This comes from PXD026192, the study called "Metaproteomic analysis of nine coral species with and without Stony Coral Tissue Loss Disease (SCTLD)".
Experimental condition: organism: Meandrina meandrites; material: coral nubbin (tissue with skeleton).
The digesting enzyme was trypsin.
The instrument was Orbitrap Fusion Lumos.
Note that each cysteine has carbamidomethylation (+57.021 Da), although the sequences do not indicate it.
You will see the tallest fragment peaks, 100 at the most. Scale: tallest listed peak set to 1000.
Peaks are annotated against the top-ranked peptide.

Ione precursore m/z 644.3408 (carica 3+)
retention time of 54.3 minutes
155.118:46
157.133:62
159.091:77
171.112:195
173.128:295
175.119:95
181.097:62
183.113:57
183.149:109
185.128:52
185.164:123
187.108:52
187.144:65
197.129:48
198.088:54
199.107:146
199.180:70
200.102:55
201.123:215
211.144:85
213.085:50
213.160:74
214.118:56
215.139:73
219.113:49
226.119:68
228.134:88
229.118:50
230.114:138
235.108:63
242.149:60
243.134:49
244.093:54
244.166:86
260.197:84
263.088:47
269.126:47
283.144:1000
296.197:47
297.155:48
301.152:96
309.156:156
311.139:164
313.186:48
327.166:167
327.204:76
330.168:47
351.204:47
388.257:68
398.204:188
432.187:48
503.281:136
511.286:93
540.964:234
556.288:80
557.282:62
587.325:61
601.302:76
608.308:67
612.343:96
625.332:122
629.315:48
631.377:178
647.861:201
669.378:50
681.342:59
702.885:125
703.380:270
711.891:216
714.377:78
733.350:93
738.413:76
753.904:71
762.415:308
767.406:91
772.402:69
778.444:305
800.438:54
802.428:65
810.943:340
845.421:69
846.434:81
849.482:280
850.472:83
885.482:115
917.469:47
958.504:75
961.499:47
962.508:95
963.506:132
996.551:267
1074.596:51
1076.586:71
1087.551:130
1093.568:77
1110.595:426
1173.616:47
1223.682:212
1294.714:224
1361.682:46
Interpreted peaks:
- 157.133: AL-CO internal
- 171.112: PT-CO internal
- 181.097: PT-H2O internal
- 185.128: AL internal
- 199.107: PT internal
- 200.102: QA internal
- 219.113: FA internal
- 228.134: LN internal
- 230.114: TQ internal
- 242.149: QI internal
- 244.093: DQ internal
- 260.197: y(2)
- 283.144: a(2)
- 301.152: TQA internal
- 309.156: PTQ-H2O internal
- 311.139: b(2)
- 313.186: QAL internal
- 327.166: PTQ internal
- 388.257: y(3)
- 398.204: PTQA internal
- 503.281: y(4)
- 511.286: PTQAL internal
- 540.964: y(14) 3+
- 612.343: y(10) 2+
- 625.332: PTQALN internal
- 631.377: y(5)
- 647.861: y(11) 2+
- 702.885: y(12)-H2O 2+
- 703.380: y(12)-NH3 2+
- 711.891: y(12) 2+
- 753.904: y(13)-NH3 2+
- 762.415: y(13) 2+
- 778.444: y(6)
- 802.428: y(14)-NH3 2+
- 810.943: y(14) 2+
- 849.482: y(7)
- 996.551: y(8)
- 1093.568: y(9)-NH3
- 1110.595: y(9)
- 1223.682: y(10)
- 1294.714: y(11)
Ranking:
1. YFPTQALNFAFKDQIK (firm, 99%)
Molecular formula: C93H135N21O24 | Calculated mass: 1929.9989 Da | Matched intensity: 62% | Cleavages seen: 13 of 15 | Measured neutral mass: 1930.001 Da | Order taken from the database: Y1-F2, I15-K16